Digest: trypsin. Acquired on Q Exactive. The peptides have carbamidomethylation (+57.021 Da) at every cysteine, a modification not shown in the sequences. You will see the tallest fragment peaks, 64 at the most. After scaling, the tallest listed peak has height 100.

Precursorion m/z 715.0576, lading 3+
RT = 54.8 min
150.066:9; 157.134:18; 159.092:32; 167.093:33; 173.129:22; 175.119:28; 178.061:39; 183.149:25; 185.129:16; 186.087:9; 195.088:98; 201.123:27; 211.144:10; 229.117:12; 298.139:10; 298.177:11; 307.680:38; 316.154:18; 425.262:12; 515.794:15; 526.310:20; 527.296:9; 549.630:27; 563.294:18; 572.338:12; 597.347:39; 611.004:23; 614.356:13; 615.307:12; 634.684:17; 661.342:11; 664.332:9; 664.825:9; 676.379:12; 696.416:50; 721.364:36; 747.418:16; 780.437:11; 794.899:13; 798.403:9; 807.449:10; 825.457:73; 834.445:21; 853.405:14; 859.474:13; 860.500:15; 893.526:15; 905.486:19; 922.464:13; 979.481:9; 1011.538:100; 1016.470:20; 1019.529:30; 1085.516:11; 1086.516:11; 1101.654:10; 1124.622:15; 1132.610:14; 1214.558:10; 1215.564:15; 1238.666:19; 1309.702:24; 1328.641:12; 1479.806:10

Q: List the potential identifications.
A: GHPISATGIANIWEVATHLR
Certainty: highly likely

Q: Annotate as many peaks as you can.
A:
157.134 IA-CO internal
159.092 imm(W)
167.093 a2
173.129 IS-CO internal
175.119 y1
183.149 PI-CO internal
185.129 IA internal
186.087 AN internal
195.088 b2
201.123 IS internal
211.144 PI internal
229.117 EV internal
298.177 PIS internal
425.262 y3
526.310 y4
563.294 b6
597.347 y5
696.416 y6
721.364 b8
807.449 y7-H2O
825.457 y7
834.445 b9
905.486 b10
1011.538 y8
1019.529 b11
1124.622 y9
1132.610 b12
1238.666 y10
1309.702 y11
1479.806 y13